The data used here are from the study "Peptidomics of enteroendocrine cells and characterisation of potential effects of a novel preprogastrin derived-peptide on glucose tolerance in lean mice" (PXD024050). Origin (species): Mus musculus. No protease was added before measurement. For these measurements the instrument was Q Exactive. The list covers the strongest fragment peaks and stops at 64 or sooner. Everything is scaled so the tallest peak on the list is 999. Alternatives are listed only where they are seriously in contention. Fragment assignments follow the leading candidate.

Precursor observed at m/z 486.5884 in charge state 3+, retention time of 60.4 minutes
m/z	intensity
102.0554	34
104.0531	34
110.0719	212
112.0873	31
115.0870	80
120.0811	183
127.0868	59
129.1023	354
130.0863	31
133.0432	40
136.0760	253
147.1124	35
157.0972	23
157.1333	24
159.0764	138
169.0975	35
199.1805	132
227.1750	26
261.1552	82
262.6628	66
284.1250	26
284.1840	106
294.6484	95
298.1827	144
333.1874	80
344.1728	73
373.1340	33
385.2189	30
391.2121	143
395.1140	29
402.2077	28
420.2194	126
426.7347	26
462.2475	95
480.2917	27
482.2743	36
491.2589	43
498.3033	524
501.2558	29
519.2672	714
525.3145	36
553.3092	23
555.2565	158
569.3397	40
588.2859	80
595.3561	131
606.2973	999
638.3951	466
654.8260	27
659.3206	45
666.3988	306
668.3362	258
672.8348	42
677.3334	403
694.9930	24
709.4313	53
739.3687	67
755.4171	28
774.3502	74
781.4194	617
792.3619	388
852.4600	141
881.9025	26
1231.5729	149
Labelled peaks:
- y3 +TRW, 462.2475
- y4 +G, 519.2672
- y5 +S, 606.2973
- y6 +A, 677.3334
- y7 +D, 792.3619
- y11, 1231.5729
- y12++ +L, 672.8348
- b2 +LL, 227.1750
- b4 +RD, 498.3033
- b5 +P, 595.3561
- b5++, 298.1827
- b6 +A, 666.3988
- b7 +D, 781.4194
- b7++, 391.2121
- b8 +A, 852.4600
- b8++, 426.7347
- y2-NH3, 344.1728
- y4-H2O, 501.2558
- y5-H2O, 588.2859
- y5-H2O++, 294.6484
- y6-H2O, 659.3206
- y7-H2O, 774.3502
- b4-H2O, 480.2917
- a2, 199.1805
- a6, 638.3951
- int. AS, 159.0764
- int. PA, 169.0975
- int. DPA, 284.1250
- int. LRD, 385.2189
- int. SGTR, 402.2077
- int. LRDP, 482.2743
- immonium R-NH3, 112.0873
Peptide call: LLRDPADASGTRW
Probability correct: 99%
Modified residues: none | Molecular formula: C63H100N20O20 | Calculated monoisotopic mass: 1456.7423 Da | Error: +0.8 ppm | Share of listed intensity explained: 70% | Bond coverage: 9 of 12 | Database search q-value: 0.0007 | Source protein: Secretogranin-1 (Chgb, P16014) | Order taken from the database: R3-D4, T11-W13